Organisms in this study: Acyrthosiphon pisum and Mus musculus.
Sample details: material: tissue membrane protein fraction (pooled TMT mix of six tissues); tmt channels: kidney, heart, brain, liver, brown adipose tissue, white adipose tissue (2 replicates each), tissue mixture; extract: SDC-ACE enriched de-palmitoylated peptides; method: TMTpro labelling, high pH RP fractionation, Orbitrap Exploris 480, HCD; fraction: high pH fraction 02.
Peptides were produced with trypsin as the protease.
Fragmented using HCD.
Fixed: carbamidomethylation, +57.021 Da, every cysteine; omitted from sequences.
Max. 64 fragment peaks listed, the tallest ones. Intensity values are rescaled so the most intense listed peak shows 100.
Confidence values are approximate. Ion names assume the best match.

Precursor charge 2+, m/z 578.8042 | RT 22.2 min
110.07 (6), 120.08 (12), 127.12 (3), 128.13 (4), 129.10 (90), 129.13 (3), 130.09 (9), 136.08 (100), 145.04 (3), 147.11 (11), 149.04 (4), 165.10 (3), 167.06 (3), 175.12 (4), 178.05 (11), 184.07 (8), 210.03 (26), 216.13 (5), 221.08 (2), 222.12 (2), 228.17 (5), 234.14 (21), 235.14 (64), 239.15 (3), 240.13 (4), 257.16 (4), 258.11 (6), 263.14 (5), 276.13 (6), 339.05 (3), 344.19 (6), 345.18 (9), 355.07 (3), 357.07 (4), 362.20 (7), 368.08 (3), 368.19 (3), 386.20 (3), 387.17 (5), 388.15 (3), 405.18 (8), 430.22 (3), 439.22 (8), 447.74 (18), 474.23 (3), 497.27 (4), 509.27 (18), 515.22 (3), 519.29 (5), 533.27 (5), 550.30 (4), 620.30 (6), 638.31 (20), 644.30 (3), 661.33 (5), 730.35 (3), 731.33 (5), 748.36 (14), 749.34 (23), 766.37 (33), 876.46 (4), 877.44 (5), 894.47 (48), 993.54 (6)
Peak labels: F immonium (120.08) | y1-H2O (129.10) | y1-NH3 (130.09) | Y immonium (136.08) | y1 (147.11) | y2-H2O (216.13) | internal VK (228.17) | y2 (234.14) | a2 (235.14) | internal KQ (257.16) | internal QE (258.11) | b2 (263.14) | internal FQ (276.13) | y3-H2O (344.19) | y3-NH3 (345.18) | y3 (362.20) | internal KQE-H2O (368.19) | internal KQE (386.20) | internal QEF-H2O (387.17) | internal QEF (405.18) | y7-NH3++ (439.22) | y7++ (447.74) | y8++ (497.27) | y4 (509.27) | b4 (519.29) | internal KQEF (533.27) | y5-H2O (620.30) | y5 (638.31) | y6-H2O (748.36) | y6-NH3 (749.34) | y6 (766.37) | y7-H2O (876.46) | y7-NH3 (877.44) | y7 (894.47) | y8 (993.54)
Putative peptide: YVKQEFQSK
Confidence: 0.99
Mods: none | Error: +1.2 ppm | Intensity explained: 81% | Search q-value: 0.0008 | Taxon: Mus musculus | Stretches of unproven order: none